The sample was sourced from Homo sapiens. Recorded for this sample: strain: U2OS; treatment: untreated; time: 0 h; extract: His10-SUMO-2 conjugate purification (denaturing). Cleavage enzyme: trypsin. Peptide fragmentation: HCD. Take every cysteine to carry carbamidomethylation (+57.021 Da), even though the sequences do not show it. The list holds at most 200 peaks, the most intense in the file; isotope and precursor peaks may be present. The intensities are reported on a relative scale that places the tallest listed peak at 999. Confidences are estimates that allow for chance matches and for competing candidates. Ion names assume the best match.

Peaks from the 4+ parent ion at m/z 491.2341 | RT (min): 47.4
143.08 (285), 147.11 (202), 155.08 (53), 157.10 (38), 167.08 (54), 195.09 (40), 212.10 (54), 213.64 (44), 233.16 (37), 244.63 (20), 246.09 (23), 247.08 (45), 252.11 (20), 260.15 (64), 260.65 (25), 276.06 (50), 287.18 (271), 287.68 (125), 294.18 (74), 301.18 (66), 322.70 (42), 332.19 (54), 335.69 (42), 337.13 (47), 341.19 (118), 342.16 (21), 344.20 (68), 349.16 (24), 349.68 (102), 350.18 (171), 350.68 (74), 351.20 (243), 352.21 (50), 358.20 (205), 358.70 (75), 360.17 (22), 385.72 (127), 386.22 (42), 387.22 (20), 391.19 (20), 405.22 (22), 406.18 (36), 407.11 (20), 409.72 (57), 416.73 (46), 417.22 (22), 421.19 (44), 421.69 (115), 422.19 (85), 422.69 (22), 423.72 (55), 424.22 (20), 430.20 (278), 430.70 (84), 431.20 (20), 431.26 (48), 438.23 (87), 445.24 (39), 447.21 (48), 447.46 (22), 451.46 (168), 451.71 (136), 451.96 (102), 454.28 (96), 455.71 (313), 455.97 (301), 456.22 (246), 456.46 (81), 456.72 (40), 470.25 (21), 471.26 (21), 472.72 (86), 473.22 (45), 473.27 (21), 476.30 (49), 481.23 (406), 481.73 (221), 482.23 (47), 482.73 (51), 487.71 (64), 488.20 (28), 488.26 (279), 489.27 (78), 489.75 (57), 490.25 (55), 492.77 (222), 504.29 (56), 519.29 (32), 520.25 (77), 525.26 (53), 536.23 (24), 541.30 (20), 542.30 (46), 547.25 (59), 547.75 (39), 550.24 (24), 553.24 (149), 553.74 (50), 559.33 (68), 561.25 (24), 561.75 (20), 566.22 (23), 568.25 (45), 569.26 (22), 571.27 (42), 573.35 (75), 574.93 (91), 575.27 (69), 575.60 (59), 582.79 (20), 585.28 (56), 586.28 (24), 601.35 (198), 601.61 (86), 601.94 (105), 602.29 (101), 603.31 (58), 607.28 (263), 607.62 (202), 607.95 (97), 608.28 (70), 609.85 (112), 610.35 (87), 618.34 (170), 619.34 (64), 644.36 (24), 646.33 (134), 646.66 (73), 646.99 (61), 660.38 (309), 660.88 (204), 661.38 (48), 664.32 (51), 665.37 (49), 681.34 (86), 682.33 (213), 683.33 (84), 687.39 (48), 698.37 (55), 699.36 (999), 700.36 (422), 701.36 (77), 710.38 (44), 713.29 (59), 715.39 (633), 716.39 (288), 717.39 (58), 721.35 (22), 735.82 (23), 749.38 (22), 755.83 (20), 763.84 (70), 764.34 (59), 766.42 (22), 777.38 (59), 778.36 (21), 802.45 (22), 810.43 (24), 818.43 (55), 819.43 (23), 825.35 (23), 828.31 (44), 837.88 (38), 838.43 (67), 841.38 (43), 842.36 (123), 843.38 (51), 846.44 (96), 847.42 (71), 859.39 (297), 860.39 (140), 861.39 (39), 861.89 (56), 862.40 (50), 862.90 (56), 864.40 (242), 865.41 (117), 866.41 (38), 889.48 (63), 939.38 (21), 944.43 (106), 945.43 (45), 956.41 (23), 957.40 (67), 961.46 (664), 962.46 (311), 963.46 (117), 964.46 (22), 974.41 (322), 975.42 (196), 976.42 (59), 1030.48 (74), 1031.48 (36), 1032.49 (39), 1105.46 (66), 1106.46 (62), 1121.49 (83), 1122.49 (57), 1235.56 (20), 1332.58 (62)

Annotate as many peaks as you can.
y1 +K = 147.11, y2 +F = 294.18, y3 +G = 351.20, y4 +H = 488.26, y4^2 = 244.63, y6 +PN = 699.36, y6^2 = 350.18, y7 +C = 859.39, y7^2 = 430.20, y8 +D = 974.41, y8^2 = 487.71, y9 +M = 1105.46, y14^2 = 861.89, y14^3 = 574.93, y15^3 +P = 607.28, y15^4 = 455.71, b2 +AA = 143.08, y4-H2O = 470.25, y5-NH3 = 585.28, y6-NH3 = 682.33, y7-NH3 = 842.36, y7-NH3^2 = 421.69, y8-H2O = 956.41, y8-NH3 = 957.40, internal-PSR = 341.19, internal-PNH = 349.16, internal-PNHG = 406.18, internal-MDC = 407.11, internal-PSRL = 454.28, internal-SRLF = 504.29, internal-PSRLFN = 715.39, y6^2 iso1 = 350.68, y3 iso1 = 352.21, y7-NH3^2 iso1 = 422.19, y7-NH3^2 iso2 = 422.69, y7^2 iso1 = 430.70, y7^2 iso2 = 431.20, y15^4 iso1 = 455.97, y15^4 iso2 = 456.22, y15^4 iso3 = 456.46, y4 iso1 = 489.27, y14^3 iso1 = 575.27, y14^3 iso2 = 575.60, y15^3 iso1 = 607.62, y15^3 iso2 = 607.95, y15^3 iso3 = 608.28, y6-NH3 iso1 = 683.33, y6 iso1 = 700.36, internal-PSRLFN iso1 = 716.39, y7 iso1 = 860.39, y7 iso2 = 861.39, y14^2 iso1 = 862.40, y14^2 iso2 = 862.90, y8 iso1 = 975.42, y8 iso2 = 976.42, y9 iso1 = 1106.46

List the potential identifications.
AAPSRLFNMDCPNHGFK [firm]